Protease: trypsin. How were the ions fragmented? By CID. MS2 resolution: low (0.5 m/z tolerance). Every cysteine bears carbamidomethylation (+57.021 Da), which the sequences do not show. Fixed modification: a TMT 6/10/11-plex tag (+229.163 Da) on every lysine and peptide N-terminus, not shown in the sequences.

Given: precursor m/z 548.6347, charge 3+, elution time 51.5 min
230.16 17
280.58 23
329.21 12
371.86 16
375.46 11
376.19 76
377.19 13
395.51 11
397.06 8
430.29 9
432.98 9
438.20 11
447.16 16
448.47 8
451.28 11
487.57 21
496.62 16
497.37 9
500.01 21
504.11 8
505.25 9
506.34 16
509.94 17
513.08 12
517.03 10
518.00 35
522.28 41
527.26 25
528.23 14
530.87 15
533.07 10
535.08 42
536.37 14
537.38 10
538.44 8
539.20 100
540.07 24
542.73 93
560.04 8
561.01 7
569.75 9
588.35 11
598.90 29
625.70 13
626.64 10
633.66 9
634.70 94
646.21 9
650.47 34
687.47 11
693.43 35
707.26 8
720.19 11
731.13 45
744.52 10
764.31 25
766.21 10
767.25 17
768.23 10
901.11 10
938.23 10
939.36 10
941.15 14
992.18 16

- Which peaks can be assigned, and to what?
  y1 +K = 376.19, y2 +Y = 539.20, y4 +DL = 767.25, y7^2+ +GSS = 500.01, y10^2+ +SLT = 650.47, b4 = 646.21, b6^2+ +GS = 395.51, b8^2+ +SD = 496.62, b10^2+ +LY = 634.70, b3-H2O = 527.26, precursor-H2O^3+ = 542.73, y1 isotope = 377.19, y2 isotope = 540.07, y4 isotope = 768.23

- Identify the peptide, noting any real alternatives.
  {"DSLTGSSDLYK": "near certain"}

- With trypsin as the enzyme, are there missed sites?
  Missed cleavages: none.

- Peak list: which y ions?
  y1, y2, y4, y7 and y10.

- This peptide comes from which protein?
  Pumilio homolog 1 (Pum1, Q80U78), residues 709 to 719.

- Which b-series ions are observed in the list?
  b4, b6, b8 and b10.